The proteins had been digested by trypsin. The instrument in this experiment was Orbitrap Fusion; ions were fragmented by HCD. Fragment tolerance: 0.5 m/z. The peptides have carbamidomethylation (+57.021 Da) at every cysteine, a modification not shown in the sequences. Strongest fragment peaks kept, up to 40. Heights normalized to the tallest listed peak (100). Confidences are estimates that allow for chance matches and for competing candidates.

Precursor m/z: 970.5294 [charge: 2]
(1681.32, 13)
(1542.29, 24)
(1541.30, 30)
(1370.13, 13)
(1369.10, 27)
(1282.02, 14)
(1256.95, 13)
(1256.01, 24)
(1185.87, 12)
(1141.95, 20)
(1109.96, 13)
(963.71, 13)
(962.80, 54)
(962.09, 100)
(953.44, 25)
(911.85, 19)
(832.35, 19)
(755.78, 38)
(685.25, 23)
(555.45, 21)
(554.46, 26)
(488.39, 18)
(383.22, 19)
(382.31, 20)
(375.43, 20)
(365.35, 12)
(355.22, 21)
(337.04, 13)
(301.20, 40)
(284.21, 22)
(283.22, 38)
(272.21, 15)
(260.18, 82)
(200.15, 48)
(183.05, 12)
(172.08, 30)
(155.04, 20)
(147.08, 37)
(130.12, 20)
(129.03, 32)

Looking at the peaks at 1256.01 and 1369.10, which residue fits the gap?
The gap amounts to 113.09; the matching residue is leucine or isoleucine (L/I) at residue mass 113.08.

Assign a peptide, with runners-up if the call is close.
1. QATVGDINTERPGILDLK | near certain

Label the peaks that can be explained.
147.08 is y(1), 260.18 is y(2), 375.43 is y(3), 488.39 is y(4), 755.78 is y(7), 911.85 is y(8), 1141.95 is y(10), 1256.01 is y(11), 1369.10 is y(12), 1541.30 is y(14), 200.15 is b(2), 301.20 is b(3), 1185.87 is b(11), 283.22 is b(3)-H2O, 382.31 is b(4)-H2O, 554.46 is b(6)-H2O, 172.08 is a(2), 685.25 is y(12)²⁺ or b(7), 1256.95 is y(11) M+1, 1370.13 is y(12) M+1, 1542.29 is y(14) M+1

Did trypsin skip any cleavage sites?
No missed cleavages.